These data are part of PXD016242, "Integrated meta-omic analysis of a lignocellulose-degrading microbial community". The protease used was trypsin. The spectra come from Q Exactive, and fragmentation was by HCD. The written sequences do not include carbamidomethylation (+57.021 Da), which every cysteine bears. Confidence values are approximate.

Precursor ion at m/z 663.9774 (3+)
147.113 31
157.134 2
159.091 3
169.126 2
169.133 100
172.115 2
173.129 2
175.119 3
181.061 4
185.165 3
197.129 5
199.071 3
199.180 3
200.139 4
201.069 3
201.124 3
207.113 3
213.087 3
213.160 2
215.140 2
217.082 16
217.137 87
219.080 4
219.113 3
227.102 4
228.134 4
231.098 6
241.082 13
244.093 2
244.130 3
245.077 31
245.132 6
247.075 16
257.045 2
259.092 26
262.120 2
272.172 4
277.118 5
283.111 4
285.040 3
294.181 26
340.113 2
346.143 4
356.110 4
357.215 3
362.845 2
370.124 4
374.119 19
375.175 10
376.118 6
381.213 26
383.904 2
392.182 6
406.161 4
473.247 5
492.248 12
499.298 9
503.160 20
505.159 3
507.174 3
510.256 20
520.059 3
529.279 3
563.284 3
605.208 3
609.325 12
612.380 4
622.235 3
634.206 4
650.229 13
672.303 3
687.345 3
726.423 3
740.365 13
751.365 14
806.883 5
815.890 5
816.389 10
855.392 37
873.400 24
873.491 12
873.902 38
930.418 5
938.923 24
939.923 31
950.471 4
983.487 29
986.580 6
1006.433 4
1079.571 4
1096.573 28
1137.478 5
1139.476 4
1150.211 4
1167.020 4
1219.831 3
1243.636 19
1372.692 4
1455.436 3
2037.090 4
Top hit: IMDEEEFLKDMVESFK
Confidence: 99%
Share of listed intensity explained: 64%
Source protein: Pyruvate/ketoisovalerate oxidoreductase, gamma subunit (Cthe_2390, A3DI13)
Organism: Acetivibrio thermocellus
Precursor neutral mass: 1988.910 Da
Stretches of unproven order: none
Annotated peaks: 147.113 -> y1; 199.071 -> int. ES-H2O; 217.082 -> int. ES; 217.137 -> a2; 219.080 -> int. MD-CO; 231.098 -> int. EE-CO; 241.082 -> int. EE-H2O; 244.130 -> int. KD; 245.077 -> int. DE; 245.132 -> b2; 247.075 -> int. MD; 259.092 -> int. EE; 277.118 -> int. EF; 294.181 -> y2; 346.143 -> int. DMV; 356.110 -> int. DEE-H2O; 357.215 -> int. LKD; 374.119 -> int. DEE; 376.118 -> int. MDE; 381.213 -> y3; 406.161 -> int. EEF; 492.248 -> y8++; 503.160 -> int. DEEE; 505.159 -> int. MDEE; 510.256 -> y4; 609.325 -> y5; 740.365 -> y6; 751.365 -> y12++; 806.883 -> y13-H2O++; 815.890 -> y13++; 855.392 -> y7; 873.400 -> y14++; 873.902 -> y14++ M+1; 938.923 -> y15++; 983.487 -> y8; 1096.573 -> y9; 1243.636 -> y10; 1372.692 -> y11